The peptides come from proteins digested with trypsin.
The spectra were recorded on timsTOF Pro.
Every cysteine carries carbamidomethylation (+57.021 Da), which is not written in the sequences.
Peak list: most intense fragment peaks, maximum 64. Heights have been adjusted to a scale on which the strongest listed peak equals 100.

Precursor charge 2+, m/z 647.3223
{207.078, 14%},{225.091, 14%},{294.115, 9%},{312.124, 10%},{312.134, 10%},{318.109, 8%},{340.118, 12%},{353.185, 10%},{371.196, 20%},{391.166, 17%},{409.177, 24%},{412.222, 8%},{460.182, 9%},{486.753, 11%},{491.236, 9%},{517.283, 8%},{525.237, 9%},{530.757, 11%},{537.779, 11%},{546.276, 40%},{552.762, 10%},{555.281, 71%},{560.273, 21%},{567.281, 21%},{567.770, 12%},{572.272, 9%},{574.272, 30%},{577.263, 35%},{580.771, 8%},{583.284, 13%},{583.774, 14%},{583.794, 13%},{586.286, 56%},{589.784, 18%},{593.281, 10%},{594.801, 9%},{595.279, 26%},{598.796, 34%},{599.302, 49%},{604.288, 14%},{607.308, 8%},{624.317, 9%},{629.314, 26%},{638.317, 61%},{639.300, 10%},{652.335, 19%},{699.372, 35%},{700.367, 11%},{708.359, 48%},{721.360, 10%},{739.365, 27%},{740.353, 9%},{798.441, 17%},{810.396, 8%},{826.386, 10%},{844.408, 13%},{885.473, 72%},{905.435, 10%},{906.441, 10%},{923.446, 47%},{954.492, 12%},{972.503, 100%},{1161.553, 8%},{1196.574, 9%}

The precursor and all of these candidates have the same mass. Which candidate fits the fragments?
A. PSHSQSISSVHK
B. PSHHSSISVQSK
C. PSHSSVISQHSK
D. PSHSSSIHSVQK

C - PSHSSVISQHSK. Matches among the b and y ions: 7 for A, 6 for B, 15 for C and 8 for D.

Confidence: 0.99
Fragment matches: int SHS-H2O (294.12) | int SHS (312.12) | y(3)-H2O (353.19) | y(3) (371.20) | b(4)-H2O (391.17) | b(4) (409.18) | y(9)^2 (486.75) | b(10)^2 (530.76) | y(10)-H2O^2 (546.28) | y(10)^2 (555.28) | a(6) (567.28) | b(11)^2 (574.27) | b(6)-H2O (577.26) | y(5) (586.29) | y(11)-H2O^2 (589.78) | b(6) (595.28) | y(11)^2 (598.80) | y(11)^2+i (599.30) | parent-H2O^2 (638.32) | y(6) (699.37) | b(7) (708.36) | y(7) (798.44) | y(8) (885.47) | b(9)-H2O (905.44) | b(9)-H2O+i (906.44) | b(9) (923.45) | y(9)-H2O (954.49) | y(9) (972.50) | y(11) (1196.57)